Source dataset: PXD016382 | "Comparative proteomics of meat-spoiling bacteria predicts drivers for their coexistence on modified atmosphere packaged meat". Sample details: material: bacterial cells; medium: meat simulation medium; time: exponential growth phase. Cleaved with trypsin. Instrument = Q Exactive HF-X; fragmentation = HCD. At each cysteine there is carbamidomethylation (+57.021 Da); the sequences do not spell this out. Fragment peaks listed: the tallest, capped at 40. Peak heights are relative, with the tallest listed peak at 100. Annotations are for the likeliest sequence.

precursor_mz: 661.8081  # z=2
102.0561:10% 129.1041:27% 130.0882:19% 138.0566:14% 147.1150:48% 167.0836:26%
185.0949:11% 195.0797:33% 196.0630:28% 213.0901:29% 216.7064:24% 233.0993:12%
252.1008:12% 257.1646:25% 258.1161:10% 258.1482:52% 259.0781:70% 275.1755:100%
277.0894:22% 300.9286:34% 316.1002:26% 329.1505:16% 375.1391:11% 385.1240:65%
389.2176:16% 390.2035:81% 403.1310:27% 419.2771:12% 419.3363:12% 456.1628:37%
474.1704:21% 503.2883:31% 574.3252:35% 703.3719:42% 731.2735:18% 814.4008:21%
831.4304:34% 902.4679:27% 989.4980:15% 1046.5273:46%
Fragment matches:
102.06: a(1)
129.10: y(1)-H2O
130.09: y(1)-NH3
147.12: y(1)
213.09: b(2)-CH4SO
257.16: y(2)-H2O
258.15: y(2)-NH3
259.08: b(2)-H2O
275.18: y(2)
277.09: b(2)
316.10: b(3)-H2O
329.15: internal AQE
390.20: y(3)
403.13: b(4)-H2O
474.17: b(5)-H2O
503.29: y(4)
574.33: y(5)
703.37: y(6)
731.27: b(7)-H2O
814.40: y(7)-NH3
831.43: y(7)
902.47: y(8)
989.50: y(9)
1046.53: y(10)
Proposed sequence: EM(ox)GSAQEALN(deam)QK [very strong]
Modified residues: oxidation on M2 and deamidation on N10
Chemical formula: C52H87N15O23S
Precursor mass error: +14.8 ppm
Explained intensity: 70%
Cleavages seen: 10 of 11
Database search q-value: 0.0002